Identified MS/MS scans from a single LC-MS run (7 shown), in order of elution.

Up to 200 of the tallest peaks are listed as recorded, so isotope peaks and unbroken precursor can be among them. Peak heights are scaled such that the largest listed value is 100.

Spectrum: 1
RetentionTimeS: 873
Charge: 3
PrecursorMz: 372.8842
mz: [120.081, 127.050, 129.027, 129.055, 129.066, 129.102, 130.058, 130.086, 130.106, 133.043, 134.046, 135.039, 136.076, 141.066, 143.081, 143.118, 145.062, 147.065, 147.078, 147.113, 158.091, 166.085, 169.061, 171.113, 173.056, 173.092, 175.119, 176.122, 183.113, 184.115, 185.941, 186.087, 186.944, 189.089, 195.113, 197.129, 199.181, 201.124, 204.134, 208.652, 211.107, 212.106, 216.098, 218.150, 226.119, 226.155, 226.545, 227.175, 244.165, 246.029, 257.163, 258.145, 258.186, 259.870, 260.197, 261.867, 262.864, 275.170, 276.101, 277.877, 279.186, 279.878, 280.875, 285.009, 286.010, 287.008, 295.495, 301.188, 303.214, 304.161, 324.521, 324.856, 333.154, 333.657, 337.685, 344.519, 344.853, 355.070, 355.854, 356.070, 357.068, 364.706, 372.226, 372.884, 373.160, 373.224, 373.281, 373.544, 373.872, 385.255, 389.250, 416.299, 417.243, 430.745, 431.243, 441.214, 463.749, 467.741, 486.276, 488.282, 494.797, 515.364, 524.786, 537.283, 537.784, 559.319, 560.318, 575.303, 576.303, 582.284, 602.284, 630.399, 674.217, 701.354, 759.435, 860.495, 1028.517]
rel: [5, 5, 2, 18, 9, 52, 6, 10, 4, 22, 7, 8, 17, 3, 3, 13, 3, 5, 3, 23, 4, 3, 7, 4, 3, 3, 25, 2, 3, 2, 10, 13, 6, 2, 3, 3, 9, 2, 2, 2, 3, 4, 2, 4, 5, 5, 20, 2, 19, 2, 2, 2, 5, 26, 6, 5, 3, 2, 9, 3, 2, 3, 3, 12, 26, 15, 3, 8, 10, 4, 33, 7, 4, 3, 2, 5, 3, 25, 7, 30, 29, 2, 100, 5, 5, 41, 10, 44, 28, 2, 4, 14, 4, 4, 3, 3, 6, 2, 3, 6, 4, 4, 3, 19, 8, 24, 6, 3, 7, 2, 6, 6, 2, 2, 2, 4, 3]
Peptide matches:
1) GAKTEDVLKR	90%
Modifications: none | Chemical formula: C47H85N15O16 | Calculated mass: 1115.6299 Da | Backbone bonds with an ion: 8 of 9 | Species: Fervidobacterium changbaicum | Precursor neutral mass: 1115.631 Da
Assignments: 120.08 b(3)-H2O++; 129.07 b(2); 158.09 y(1)-NH3; 175.12 y(1); 176.12 y(1) iso1; 208.65 y(3)++; 257.16 b(3); 258.19 y(4)++; 303.21 y(2); 372.88 p+++; 416.30 y(3); 430.75 y(7)++; 431.24 y(7)++ iso1; 486.28 y(8)-NH3++; 494.80 y(8)++; 515.36 y(4); 602.28 b(6); 630.40 y(5); 701.35 b(7); 759.44 y(6); 860.50 y(7)

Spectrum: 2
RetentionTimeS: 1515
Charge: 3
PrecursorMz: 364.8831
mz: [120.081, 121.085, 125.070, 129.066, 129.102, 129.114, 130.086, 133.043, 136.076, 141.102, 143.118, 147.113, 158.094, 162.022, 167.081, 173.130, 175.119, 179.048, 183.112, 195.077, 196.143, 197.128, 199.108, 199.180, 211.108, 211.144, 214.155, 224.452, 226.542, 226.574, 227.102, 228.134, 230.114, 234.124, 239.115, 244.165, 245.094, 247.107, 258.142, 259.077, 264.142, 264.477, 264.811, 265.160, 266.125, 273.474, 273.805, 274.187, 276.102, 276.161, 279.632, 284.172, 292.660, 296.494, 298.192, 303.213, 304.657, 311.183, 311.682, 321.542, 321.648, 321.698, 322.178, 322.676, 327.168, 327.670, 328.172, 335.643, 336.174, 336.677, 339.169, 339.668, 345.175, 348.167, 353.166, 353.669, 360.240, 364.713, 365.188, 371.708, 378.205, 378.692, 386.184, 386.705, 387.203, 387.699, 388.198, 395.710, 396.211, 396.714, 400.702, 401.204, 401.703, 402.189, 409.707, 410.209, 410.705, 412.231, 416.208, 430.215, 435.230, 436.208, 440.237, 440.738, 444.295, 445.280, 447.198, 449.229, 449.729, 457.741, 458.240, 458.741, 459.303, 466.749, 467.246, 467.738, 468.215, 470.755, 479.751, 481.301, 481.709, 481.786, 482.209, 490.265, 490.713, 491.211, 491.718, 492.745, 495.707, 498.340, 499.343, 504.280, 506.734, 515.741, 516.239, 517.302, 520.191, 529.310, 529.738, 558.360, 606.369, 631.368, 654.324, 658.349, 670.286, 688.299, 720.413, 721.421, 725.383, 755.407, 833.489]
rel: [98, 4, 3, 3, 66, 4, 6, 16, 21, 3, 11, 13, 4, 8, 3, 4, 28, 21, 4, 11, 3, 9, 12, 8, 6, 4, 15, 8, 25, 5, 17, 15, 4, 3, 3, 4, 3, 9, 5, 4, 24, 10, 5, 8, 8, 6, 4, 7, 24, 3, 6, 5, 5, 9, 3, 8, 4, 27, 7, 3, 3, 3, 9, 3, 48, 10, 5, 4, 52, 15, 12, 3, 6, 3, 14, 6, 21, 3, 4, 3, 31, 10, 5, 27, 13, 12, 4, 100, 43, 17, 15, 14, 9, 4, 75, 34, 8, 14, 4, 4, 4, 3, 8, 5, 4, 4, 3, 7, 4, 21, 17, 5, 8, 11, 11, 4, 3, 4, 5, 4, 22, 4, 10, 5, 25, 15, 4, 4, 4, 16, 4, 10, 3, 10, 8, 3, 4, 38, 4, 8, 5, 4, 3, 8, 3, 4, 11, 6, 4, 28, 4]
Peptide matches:
1) MKINFVGKR	99%
Modifications: none | Chemical formula: C49H85N15O11S | Calculated mass: 1091.6274 Da | Backbone bonds with an ion: 8 of 8 | Species: Fervidobacterium changbaicum | Precursor neutral mass: 1091.627 Da
Assignments: 120.08 imm(F); 121.09 imm(F) iso1; 129.11 imm(R); 158.09 y(1)-NH3; 175.12 y(1); 303.21 y(2); 360.24 y(3); 386.71 b(7)-H2O++; 387.20 b(7)-H2O++ iso1; 395.71 b(7)++; 396.21 b(7)++ iso1; 396.71 b(7)++ iso2; 459.30 y(4); 481.30 y(8)++; 606.37 y(5); 720.41 y(6); 721.42 y(6) iso1; 833.49 y(7)

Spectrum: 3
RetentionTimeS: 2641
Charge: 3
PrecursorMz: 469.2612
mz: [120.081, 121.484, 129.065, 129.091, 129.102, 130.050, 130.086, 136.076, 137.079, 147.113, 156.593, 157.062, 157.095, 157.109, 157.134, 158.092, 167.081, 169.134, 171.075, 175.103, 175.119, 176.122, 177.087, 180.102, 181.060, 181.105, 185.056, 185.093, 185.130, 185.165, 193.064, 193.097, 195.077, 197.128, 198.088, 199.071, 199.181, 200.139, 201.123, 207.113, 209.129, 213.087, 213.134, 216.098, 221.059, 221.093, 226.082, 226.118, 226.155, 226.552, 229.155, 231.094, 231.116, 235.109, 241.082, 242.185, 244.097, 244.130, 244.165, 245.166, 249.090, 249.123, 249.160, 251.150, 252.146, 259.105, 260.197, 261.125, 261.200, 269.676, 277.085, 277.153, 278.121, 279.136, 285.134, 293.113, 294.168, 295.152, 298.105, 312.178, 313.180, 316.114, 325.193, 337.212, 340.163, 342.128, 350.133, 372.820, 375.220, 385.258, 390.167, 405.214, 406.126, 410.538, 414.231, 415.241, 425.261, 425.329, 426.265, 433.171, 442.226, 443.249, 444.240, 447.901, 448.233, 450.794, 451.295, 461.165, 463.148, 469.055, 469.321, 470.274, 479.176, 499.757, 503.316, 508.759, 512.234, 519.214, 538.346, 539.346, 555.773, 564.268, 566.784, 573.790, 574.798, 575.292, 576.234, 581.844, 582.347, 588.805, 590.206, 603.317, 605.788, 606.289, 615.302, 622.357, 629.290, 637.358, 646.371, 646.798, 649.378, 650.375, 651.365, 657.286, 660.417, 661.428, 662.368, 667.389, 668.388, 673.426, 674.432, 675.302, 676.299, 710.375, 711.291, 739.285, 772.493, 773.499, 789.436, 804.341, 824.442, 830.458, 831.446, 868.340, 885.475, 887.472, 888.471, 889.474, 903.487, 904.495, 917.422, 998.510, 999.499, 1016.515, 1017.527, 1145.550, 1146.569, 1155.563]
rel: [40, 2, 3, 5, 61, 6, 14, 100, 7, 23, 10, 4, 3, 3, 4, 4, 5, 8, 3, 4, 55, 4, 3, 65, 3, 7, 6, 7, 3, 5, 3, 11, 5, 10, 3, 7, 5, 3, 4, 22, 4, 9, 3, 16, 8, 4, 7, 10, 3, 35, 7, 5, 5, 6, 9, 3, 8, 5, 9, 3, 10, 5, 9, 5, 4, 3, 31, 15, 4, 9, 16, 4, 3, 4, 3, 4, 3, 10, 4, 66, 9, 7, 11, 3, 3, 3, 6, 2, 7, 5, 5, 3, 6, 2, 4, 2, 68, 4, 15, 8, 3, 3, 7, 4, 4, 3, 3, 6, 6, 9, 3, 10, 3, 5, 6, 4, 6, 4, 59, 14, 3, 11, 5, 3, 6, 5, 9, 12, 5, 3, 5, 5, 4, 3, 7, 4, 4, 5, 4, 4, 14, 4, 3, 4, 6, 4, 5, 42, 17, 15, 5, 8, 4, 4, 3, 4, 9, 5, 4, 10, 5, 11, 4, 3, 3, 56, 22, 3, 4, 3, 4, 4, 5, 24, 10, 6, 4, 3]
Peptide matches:
1) NEFDKVGLKDLK	90%
Modifications: none | Chemical formula: C63H104N16O20 | Calculated mass: 1404.7613 Da | Backbone bonds with an ion: 9 of 11 | Species: Fervidobacterium changbaicum | Precursor neutral mass: 1404.762 Da
Assignments: 120.08 imm(F); 129.10 y(1)-H2O; 130.09 y(1)-NH3; 147.11 y(1); 216.10 a(2); 226.08 b(2)-H2O; 242.19 y(2)-H2O; 244.10 b(2); 260.20 y(2); 261.20 y(2) iso1; 337.21 y(6)++; 375.22 y(3); 450.79 y(8)++; 451.30 y(8)++ iso1; 503.32 y(4); 573.79 b(10)++; 581.84 y(10)++; 582.35 y(10)++ iso1; 637.36 y(11)-H2O++; 646.37 y(11)++; 673.43 y(6); 674.43 y(6) iso1; 772.49 y(7); 773.50 y(7) iso1; 1146.57 b(10)

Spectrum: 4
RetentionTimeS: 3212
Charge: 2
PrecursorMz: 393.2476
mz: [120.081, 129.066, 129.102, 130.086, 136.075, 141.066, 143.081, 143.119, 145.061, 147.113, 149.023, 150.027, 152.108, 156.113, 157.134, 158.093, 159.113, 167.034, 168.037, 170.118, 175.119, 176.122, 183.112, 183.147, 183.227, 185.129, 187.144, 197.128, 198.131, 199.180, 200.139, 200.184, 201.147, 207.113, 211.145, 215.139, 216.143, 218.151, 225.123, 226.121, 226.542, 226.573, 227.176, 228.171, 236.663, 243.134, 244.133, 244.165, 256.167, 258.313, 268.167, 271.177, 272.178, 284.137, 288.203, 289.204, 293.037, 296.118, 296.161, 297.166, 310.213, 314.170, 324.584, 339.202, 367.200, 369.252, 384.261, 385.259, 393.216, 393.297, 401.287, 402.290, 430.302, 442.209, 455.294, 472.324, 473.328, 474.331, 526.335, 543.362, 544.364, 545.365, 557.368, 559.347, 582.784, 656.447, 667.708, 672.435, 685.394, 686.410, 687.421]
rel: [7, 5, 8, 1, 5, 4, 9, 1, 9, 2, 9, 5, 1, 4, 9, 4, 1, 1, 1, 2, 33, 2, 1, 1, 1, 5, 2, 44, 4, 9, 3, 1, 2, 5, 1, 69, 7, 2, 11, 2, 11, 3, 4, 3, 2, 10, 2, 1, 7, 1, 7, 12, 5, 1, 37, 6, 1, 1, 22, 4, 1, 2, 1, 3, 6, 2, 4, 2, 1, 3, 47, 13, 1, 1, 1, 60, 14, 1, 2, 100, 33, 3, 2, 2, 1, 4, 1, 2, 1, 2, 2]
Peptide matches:
1) ELAAILR	99%
Modifications: none | Chemical formula: C35H64N10O10 | Calculated mass: 784.4807 Da | Backbone bonds with an ion: 6 of 6 | Species: Fervidobacterium changbaicum | Precursor neutral mass: 784.481 Da
Assignments: 143.08 internal AA; 157.13 internal LA-CO; 158.09 y(1)-NH3; 175.12 y(1); 176.12 y(1) iso1; 185.13 internal LA; 199.18 internal IL-CO; 200.18 internal IL-CO iso1; 215.14 a(2); 216.14 a(2) iso1; 225.12 b(2)-H2O; 227.18 internal IL; 236.66 y(4)++; 243.13 b(2); 256.17 internal LAA; 271.18 y(2)-NH3; 272.18 y(2)-NH3 iso1; 288.20 y(2); 289.20 y(2) iso1; 296.16 b(3)-H2O; 297.17 b(3)-H2O iso1; 314.17 b(3); 367.20 b(4)-H2O; 369.25 internal LAAI; 384.26 y(3)-NH3; 401.29 y(3); 402.29 y(3) iso1; 455.29 y(4)-NH3; 472.32 y(4); 473.33 y(4) iso1; 474.33 y(4) iso2; 526.34 y(5)-NH3; 543.36 y(5); 544.36 y(5) iso1; 545.37 y(5) iso2; 656.45 y(6)

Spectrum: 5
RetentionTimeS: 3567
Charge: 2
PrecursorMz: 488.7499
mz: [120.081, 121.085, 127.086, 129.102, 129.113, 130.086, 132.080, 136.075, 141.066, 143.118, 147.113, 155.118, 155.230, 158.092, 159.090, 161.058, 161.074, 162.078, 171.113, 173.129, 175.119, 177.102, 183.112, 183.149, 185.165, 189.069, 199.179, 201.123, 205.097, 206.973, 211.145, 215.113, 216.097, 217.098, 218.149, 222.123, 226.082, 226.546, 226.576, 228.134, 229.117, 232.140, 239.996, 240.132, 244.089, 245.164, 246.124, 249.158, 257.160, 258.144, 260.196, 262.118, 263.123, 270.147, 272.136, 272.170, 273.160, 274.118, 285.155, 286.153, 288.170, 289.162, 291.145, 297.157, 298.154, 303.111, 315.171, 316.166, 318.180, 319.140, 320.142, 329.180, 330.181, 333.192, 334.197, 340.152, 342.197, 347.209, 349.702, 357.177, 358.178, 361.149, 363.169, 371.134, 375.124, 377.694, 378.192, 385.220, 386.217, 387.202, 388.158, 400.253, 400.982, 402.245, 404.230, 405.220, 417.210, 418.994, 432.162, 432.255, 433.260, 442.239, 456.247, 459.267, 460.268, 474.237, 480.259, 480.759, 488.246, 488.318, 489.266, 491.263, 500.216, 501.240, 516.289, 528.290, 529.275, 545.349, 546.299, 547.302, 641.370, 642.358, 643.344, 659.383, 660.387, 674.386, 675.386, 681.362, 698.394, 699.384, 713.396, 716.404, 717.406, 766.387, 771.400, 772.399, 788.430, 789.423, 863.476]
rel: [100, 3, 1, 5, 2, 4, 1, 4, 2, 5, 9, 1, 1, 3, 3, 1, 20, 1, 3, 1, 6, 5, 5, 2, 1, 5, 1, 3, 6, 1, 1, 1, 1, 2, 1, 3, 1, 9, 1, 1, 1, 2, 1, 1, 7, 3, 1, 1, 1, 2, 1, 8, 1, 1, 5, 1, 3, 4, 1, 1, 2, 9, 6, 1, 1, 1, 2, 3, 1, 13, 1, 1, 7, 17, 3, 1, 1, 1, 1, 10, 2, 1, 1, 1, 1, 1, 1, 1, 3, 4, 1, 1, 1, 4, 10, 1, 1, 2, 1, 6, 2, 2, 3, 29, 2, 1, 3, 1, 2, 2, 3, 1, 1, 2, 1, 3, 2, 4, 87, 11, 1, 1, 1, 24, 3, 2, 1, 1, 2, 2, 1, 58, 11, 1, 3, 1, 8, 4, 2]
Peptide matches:
1) GMNELVWK	90%
Modifications: none | Chemical formula: C44H69N11O12S | Calculated mass: 975.4848 Da | Backbone bonds with an ion: 5 of 7 | Species: Fervidobacterium changbaicum | Precursor neutral mass: 975.485 Da
Assignments: 129.10 y(1)-H2O; 130.09 y(1)-NH3; 147.11 y(1); 159.09 imm(W); 161.07 a(2); 162.08 a(2) iso1; 189.07 b(2); 303.11 b(3); 316.17 y(2)-NH3; 329.18 y(5)-NH3++; 333.19 y(2); 334.20 y(2) iso1; 545.35 y(4); 674.39 y(5); 675.39 y(5) iso1; 771.40 y(6)-NH3; 772.40 y(6)-NH3 iso1; 788.43 y(6)

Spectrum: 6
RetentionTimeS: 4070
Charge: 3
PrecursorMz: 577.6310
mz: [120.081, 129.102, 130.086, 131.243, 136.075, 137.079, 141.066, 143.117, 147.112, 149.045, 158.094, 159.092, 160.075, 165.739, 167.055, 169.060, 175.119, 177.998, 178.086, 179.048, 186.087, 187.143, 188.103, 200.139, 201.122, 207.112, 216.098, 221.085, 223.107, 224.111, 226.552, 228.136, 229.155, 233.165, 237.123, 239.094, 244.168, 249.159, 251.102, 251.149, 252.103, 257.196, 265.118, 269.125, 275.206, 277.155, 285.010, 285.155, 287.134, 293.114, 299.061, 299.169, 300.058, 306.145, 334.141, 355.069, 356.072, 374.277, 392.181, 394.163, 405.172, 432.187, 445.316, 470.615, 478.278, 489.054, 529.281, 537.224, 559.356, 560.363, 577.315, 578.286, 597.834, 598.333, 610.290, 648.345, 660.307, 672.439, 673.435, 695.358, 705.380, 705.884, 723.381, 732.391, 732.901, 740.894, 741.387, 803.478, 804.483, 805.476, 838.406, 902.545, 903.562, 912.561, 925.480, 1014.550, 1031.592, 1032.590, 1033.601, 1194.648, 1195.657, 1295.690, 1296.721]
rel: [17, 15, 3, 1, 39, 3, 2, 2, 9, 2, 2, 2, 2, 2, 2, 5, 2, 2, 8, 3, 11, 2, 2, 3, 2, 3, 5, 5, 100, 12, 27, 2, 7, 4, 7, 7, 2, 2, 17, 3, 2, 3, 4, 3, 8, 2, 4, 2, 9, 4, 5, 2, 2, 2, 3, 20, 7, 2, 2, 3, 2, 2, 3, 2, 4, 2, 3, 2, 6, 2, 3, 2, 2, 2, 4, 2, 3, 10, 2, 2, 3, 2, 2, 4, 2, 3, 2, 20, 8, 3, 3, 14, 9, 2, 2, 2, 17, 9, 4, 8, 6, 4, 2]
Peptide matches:
1) SYANTYEVMLNAVKK	99%
Modifications: none | Chemical formula: C77H123N19O24S | Calculated mass: 1729.8709 Da | Backbone bonds with an ion: 13 of 14 | Species: Fervidobacterium changbaicum | Precursor neutral mass: 1729.871 Da
Assignments: 129.10 y(1)-H2O; 130.09 y(1)-NH3; 136.08 imm(Y); 137.08 imm(Y) iso1; 147.11 y(1); 158.09 internal AN-CO; 186.09 internal AN; 188.10 internal NT-CO; 200.14 internal LN-CO; 216.10 internal NT; 223.11 a(2); 224.11 a(2) iso1; 228.14 internal LN; 237.12 internal TY-CO; 251.10 b(2); 252.10 b(2) iso1; 257.20 y(2)-H2O; 265.12 internal TY; 269.13 internal ANT-H2O; 275.21 y(2); 285.16 internal NAV; 287.13 internal ANT; 293.11 internal YE; 299.17 internal LNA; 374.28 y(3); 392.18 internal YEV; 394.16 internal TYE; 445.32 y(4); 537.22 b(5); 559.36 y(5); 560.36 y(5) iso1; 597.83 y(10)++; 598.33 y(10)++ iso1; 648.35 y(11)++; 672.44 y(6); 705.38 y(12)++; 705.88 y(12)++ iso1; 732.39 y(13)-NH3++; 740.89 y(13)++; 803.48 y(7); 804.48 y(7) iso1; 902.55 y(8); 1014.55 y(9)-NH3; 1031.59 y(9); 1032.59 y(9) iso1; 1033.60 y(9) iso2; 1194.65 y(10); 1195.66 y(10) iso1; 1295.69 y(11)

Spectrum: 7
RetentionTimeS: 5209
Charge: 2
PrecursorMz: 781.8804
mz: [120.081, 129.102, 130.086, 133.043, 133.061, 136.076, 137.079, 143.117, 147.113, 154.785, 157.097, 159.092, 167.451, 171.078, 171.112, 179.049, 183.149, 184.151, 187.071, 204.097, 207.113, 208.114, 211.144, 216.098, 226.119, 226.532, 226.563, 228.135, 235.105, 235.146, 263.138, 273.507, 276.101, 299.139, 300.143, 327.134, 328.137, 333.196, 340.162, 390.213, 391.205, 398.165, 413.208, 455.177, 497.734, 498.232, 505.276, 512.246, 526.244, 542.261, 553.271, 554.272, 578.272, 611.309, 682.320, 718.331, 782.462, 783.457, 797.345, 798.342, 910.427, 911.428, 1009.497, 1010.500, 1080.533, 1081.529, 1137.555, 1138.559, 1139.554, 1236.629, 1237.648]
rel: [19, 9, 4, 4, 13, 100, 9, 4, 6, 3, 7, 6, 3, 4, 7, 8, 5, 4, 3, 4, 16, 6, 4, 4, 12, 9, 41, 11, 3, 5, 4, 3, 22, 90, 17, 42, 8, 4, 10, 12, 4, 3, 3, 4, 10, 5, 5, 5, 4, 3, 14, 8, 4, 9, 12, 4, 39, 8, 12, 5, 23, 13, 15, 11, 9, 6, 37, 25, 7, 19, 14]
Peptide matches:
1) YYVGAVLDEYGWK	99%
Modifications: none | Chemical formula: C76H103N15O21 | Calculated mass: 1561.7453 Da | Backbone bonds with an ion: 10 of 12 | Species: Fervidobacterium changbaicum | Precursor neutral mass: 1561.746 Da
Assignments: 129.10 y(1)-H2O; 130.09 y(1)-NH3; 136.08 imm(Y); 137.08 imm(Y) iso1; 143.12 internal AV-CO; 147.11 y(1); 157.10 internal VG; 159.09 imm(W); 171.11 internal AV; 228.14 internal VGA; 235.15 internal YV-CO; 263.14 internal YV; 299.14 a(2); 300.14 a(2) iso1; 327.13 b(2); 328.14 b(2) iso1; 390.21 y(3); 553.27 y(4); 554.27 y(4) iso1; 682.32 y(5); 797.35 y(6); 798.34 y(6) iso1; 910.43 y(7); 911.43 y(7) iso1; 1009.50 y(8); 1010.50 y(8) iso1; 1080.53 y(9); 1081.53 y(9) iso1; 1137.56 y(10); 1138.56 y(10) iso1; 1139.55 y(10) iso2; 1236.63 y(11)

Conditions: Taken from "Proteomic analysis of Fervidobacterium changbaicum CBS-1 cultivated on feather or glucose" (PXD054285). The biological material was derived from Fervidobacterium changbaicum. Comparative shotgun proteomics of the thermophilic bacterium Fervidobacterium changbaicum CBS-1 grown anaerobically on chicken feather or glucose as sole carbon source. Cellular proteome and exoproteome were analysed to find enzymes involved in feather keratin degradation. Sample details: strain: CBS-1; genome: CP026721. The proteins had been digested by trypsin. Spectra from Orbitrap Exploris 480.